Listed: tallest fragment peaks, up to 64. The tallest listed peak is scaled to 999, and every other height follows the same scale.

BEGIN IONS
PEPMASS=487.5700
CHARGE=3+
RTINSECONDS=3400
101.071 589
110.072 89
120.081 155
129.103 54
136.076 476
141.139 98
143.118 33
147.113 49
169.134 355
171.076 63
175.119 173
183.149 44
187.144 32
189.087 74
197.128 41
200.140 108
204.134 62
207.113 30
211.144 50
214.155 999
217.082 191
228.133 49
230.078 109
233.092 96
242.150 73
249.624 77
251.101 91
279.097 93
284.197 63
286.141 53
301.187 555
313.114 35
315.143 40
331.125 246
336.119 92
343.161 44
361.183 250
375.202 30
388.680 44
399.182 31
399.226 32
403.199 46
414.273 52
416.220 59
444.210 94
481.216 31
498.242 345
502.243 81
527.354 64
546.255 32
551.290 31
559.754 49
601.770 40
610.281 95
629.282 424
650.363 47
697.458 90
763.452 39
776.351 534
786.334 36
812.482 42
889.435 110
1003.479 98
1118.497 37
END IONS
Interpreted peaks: 175.119 y1+, 361.183 y3+, 498.242 y4+, 249.624 y4++, 629.282 y5+, 315.143 y5++, 776.351 y6+, 388.680 y6++, 889.435 y7+, 1003.479 y8+, 502.243 y8++, 1118.497 y9+, 559.754 y9++, 610.281 y10++, 242.150 b2+, 481.216 y4-NH3+, 601.770 y10-NH3++, 101.071 a1+, 214.155 a2+, 189.087 int. TD-CO, 200.140 int. NL-CO, 217.082 int. TD, 228.133 int. NL, 230.078 int. DN, 313.114 int. TDN-H2O, 331.125 int. TDN, 343.161 int. DNL, 375.202 int. NLF, 444.210 int. ITDN, 110.072 immonium H, 120.081 immonium F
Possible identities:
1. (cam)-AITDNLFMHGER - leaning

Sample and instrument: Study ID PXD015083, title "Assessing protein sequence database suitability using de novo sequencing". Proteins were cut into peptides with trypsin. Fragmentation: HCD.